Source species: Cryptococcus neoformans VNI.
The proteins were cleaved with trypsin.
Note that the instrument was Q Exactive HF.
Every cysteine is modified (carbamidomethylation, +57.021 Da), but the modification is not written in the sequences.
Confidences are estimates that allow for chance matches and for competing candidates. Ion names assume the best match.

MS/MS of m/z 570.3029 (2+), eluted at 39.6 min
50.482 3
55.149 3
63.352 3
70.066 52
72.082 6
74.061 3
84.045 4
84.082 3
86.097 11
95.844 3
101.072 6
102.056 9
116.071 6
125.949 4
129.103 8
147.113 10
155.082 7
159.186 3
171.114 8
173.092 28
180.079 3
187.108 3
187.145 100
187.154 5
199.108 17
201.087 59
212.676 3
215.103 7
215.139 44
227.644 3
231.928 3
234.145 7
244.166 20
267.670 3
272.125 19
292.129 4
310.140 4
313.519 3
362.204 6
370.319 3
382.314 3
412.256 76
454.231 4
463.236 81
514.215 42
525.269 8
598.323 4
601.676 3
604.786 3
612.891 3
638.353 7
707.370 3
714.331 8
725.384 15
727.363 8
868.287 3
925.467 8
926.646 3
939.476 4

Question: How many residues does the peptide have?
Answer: It has 11 residues.

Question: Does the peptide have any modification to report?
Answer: No modification to report.

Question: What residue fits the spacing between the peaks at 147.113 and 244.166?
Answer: The distance between the peaks is 97.053, which fits the residue mass of proline (P), 97.053.

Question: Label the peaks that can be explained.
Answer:
70.066  imm P
74.061  a1+
84.045  imm E-H2O
84.082  imm K-NH3
86.097  imm L/I
102.056  imm E
129.103  y1-H2O+
147.113  y1+
171.114  internal PT-CO
173.092  internal EA-CO
187.145  a2+
199.108  internal PT
201.087  internal EA
215.139  b2+
244.166  y2+
412.256  y4+
454.231  y9-H2O++
463.236  y9++
514.215  internal PTEAD
598.323  y6+
727.363  y7+
925.467  y9+

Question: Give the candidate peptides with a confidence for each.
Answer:
#1 TLPTEADPAPK (0.99)

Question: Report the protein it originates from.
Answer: 60S ribosomal protein L20 (CNAG_04726, J9VTC1), residues 13 to 23.

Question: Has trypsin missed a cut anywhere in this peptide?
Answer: No site was missed.